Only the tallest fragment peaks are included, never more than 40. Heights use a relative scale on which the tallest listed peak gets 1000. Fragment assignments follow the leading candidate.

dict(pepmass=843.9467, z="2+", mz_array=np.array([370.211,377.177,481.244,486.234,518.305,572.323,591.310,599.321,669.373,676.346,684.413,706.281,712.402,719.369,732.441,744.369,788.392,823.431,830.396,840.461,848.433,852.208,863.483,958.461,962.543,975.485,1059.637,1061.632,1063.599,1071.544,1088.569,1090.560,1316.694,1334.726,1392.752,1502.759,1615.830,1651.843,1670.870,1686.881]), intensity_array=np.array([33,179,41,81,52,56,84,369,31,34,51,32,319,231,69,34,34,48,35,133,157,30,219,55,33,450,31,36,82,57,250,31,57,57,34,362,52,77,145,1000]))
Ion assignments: 377.177 is y3 +SDR; 591.310 is y4 +K(hib); 719.369 is y5 +Q; 975.485 is y7 +QQ; 1088.569 is y8 +L; 1502.759 is y11 +WDL; 1615.830 is y12 +I; 486.234 is b4; 599.321 is b5 +L; 712.402 is b6 +L; 840.461 is b7 +Q; 830.396 is y6-NH3; 958.461 is y7-NH3; 1071.544 is y8-NH3; 823.431 is b7-NH3; 684.413 is a6; 1686.881 is precursor; 370.211 is int. LQQ
Suggested sequence: AIWDLLQQQK(hib)SDR [very likely, 90%]
Modifications: hydroxyisobutyrylation on K10
Elemental formula: C74H119N21O24
Theoretical neutral mass: 1685.8737 Da
Mass error: +3.1 ppm
Matched intensity: 73%
Cleavages seen: 9 of 12
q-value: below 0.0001
Protein: Phospholipid-transporting ATPase ABCA3 (Abca3, Q8R420)
Protein's organism: Mus musculus
Observed mass: 1685.879 Da

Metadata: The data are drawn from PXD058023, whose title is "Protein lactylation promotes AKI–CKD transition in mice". Species: Mus musculus. The sample: material: kidney. Protease for the digest: trypsin. Run on timsTOF Pro. Note that fragments of known charge are reported as if singly charged.